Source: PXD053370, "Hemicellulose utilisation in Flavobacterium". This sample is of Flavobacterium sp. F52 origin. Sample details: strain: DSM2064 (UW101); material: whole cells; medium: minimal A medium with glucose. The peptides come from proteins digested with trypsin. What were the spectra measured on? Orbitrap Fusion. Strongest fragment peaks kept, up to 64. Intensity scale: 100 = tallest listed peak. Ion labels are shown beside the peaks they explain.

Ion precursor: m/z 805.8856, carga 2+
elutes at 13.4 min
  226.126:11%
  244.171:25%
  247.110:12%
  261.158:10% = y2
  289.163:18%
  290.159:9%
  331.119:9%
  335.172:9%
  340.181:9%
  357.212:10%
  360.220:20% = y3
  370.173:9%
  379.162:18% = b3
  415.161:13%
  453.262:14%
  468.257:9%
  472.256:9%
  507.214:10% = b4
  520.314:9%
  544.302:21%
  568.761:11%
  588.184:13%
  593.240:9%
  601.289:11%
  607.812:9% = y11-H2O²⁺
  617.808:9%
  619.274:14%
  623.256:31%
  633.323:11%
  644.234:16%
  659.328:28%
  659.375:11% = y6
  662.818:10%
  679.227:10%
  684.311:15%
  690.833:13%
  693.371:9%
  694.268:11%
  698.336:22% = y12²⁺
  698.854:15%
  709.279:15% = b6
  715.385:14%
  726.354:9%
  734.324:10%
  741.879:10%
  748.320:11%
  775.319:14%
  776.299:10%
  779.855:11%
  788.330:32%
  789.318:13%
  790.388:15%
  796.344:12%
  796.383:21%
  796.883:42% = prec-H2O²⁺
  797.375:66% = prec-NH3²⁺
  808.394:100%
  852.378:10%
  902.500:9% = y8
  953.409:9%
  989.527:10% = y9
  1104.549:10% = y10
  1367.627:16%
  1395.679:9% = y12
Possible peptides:
  TNYQN[Deamidated]SKDGEIVNK	98%
Mods: deamidation on N5; Formula: C67H107N19O27; Precursor mass error: -1.1 ppm; Explained intensity: 26%; Bonds covered: 8 of 13; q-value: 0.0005; Precursor neutral mass: 1609.757 Da